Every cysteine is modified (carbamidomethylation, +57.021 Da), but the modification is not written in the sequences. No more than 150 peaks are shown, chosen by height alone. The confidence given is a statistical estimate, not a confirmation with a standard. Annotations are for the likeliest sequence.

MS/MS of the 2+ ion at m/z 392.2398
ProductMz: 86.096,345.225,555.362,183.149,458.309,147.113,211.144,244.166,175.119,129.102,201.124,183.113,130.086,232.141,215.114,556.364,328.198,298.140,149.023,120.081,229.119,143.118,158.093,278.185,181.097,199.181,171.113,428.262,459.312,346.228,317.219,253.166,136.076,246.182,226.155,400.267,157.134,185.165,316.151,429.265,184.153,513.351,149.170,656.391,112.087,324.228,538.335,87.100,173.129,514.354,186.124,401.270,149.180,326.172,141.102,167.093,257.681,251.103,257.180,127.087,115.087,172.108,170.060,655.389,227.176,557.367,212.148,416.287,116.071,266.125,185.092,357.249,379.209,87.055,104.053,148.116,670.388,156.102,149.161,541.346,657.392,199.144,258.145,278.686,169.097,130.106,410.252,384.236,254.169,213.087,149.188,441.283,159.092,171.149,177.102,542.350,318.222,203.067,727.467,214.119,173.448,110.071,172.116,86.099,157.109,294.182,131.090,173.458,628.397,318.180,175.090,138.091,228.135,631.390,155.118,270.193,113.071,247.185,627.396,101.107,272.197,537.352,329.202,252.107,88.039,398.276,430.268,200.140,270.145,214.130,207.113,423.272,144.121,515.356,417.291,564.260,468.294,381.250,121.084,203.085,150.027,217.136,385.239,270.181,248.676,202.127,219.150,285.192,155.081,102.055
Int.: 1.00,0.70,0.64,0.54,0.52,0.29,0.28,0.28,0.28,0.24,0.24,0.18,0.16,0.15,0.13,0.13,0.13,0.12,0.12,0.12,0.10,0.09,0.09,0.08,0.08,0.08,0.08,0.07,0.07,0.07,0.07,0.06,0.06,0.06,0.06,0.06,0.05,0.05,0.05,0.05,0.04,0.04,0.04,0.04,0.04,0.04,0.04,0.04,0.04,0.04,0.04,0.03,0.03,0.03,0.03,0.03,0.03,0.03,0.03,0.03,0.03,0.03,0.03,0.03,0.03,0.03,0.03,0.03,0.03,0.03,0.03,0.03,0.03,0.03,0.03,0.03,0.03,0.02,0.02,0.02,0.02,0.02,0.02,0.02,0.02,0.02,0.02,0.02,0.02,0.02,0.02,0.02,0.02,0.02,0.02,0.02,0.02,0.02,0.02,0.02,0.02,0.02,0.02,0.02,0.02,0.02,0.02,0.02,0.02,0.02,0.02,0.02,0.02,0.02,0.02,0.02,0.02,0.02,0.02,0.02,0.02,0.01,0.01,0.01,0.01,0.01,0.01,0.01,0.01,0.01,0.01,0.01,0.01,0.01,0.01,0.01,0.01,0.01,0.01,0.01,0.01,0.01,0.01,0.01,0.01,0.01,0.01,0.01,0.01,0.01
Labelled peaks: 175.119: y(1) +R; 232.141: y(2) +G; 345.225: y(3) +I; 458.309: y(4) +I; 555.362: y(5) +P; 278.185: y(5) 2+; 670.388: y(6) +D; 229.119: b(2) +ID; 326.172: b(3) +P; 157.109: y(1)-H2O; 158.093: y(1)-NH3; 214.130: y(2)-H2O; 215.114: y(2)-NH3; 328.198: y(3)-NH3; 441.283: y(4)-NH3; 538.335: y(5)-NH3; 201.124: a(2); 143.118: int. IG-CO; 171.113: int. IG; 183.149: int. PI-CO; 185.092: int. DP-CO; 199.181: int. II-CO; 211.144: int. PI; 213.087: int. DP; 227.176: int. II; 324.228: int. PII; 381.250: int. PIIG; 86.096: imm. L/I; 88.039: imm. D; 112.087: imm. R-NH3; 87.100: imm. L/I M+1; 144.121: int. IG-CO M+1; 172.116: int. IG M+1; 184.153: int. PI-CO M+1; 202.127: a(2) M+1; 212.148: int. PI M+1; 278.686: y(5) 2+ M+1; 329.202: y(3)-NH3 M+1; 346.228: y(3) M+1; 459.312: y(4) M+1; 556.364: y(5) M+1; 557.367: y(5) M+2
Rank 1: IDPIIGR
Conf.: very strong, 99%
Mods: none | Elemental formula: C35H62N10O10 | Calculated monoisotopic mass: 782.4650 Da | Precursor mass error: +0.0 ppm | Matched intensity: 59% | Bond coverage: 6 of 6 | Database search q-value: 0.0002 | Residues the ladder does not order: none

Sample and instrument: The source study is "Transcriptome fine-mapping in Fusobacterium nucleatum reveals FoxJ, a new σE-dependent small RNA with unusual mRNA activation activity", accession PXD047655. Sample organism: Fusobacterium nucleatum subsp. nucleatum ATCC 23726. Conditions of this sample: strain: ATCC 23726; material: cells; genome: NZ_CP028109.1. Digestion enzyme: trypsin. How were the spectra acquired? On Orbitrap Fusion, using HCD.